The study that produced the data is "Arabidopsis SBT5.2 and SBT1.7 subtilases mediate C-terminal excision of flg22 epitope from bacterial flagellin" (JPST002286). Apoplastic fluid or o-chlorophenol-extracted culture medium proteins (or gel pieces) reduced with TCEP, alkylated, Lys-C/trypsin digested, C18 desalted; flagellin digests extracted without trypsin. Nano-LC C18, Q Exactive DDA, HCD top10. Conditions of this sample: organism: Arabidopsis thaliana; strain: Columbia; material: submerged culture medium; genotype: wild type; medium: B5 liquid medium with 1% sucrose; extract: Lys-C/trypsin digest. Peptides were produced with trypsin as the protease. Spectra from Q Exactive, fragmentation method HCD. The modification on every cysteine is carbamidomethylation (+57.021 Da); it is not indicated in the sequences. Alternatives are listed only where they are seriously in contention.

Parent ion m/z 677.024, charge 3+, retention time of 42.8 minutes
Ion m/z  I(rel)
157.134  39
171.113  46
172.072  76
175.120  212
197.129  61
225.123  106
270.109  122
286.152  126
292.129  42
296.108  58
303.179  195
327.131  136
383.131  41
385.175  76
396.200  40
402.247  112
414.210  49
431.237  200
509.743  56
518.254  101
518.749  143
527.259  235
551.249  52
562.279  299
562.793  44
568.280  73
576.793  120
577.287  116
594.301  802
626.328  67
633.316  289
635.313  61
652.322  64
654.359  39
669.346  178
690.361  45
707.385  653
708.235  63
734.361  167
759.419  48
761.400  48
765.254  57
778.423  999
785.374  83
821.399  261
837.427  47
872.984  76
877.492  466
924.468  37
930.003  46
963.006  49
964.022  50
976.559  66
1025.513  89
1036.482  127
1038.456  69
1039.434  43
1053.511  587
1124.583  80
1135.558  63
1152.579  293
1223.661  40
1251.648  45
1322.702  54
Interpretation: NGNNLRPASEVVALYQQR 0.99
Formula: C86H141N29O28
Calculated mass: 2028.0501 Da
Share of listed intensity explained: 71%
Cleavages seen: 12 of 17
Stretches of unproven order: N1-G2, N3-R6, P7-A8
Peak identities:
internal VA	171.113
b2	172.072
y1	175.120
y2-NH3	286.152
internal YQ	292.129
y2	303.179
b4-NH3	383.131
internal PASE	385.175
y3-NH3	414.210
y3	431.237
b10-H2O^2+	518.254
b10-NH3^2+	518.749
b10^2+	527.259
b11-NH3^2+	568.280
b11^2+	576.793
y4	594.301
b12^2+	626.328
b6-NH3	652.322
b6	669.346
y5-NH3	690.361
y5	707.385
y6-NH3	761.400
y6	778.423
b8	837.427
y7	877.492
b9	924.468
y8	976.559
a10	1025.513
b10-NH3	1036.482
b10	1053.511
a11	1124.583
b11-NH3	1135.558
b11	1152.579
a12	1223.661
b12	1251.648